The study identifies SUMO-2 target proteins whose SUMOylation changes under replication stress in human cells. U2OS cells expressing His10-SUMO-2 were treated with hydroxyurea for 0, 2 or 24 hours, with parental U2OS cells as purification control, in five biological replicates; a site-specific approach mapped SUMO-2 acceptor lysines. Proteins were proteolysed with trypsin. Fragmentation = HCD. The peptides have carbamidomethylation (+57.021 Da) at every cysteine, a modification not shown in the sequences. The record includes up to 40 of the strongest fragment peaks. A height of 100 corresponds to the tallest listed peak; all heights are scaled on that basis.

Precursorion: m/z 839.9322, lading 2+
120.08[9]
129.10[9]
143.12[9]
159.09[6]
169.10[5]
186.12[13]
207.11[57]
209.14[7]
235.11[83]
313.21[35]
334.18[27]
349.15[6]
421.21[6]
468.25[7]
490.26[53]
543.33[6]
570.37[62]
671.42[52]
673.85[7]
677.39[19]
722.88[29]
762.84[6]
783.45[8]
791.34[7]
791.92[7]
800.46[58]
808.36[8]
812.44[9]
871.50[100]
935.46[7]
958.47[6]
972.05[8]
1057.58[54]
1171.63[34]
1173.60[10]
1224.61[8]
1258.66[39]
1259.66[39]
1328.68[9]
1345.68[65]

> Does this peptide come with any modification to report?
No reportable modification.

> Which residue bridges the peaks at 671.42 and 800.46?
Here the gap is 129.04, a match for glutamate (E) with its residue mass of 129.04.

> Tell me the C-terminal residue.
That is lysine (K).

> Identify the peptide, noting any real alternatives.
SFVSSNWAETPRLGK - confident, 99%

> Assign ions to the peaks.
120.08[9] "Imm-F"
129.10[9] "y1-H2O"
143.12[9] "?"
159.09[6] "Imm-W"
169.10[5] "?"
186.12[13] "y2-H2O"
207.11[57] "a2"
209.14[7] "?"
235.11[83] "b2"
313.21[35] "?"
334.18[27] "b3"
349.15[6] "?"
421.21[6] "b4"
468.25[7] "?"
490.26[53] "?"
543.33[6] "?"
570.37[62] "y5"
671.42[52] "y6"
673.85[7] "?"
677.39[19] "?"
722.88[29] "y13++"
762.84[6] "?"
783.45[8] "y7-NH3"
791.34[7] "b7-NH3"
791.92[7] "?"
800.46[58] "y7"
808.36[8] "b7"
812.44[9] "?"
871.50[100] "y8"
935.46[7] "?"
958.47[6] "?"
972.05[8] "?"
1057.58[54] "y9"
1171.63[34] "y10"
1173.60[10] "?"
1224.61[8] "?"
1258.66[39] "y11"
1259.66[39] "y11 M+1"
1328.68[9] "y12-NH3"
1345.68[65] "y12"

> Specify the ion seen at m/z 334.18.
m/z 334.18 represents b3, namely the first 3 residues (SFV), charge 1+.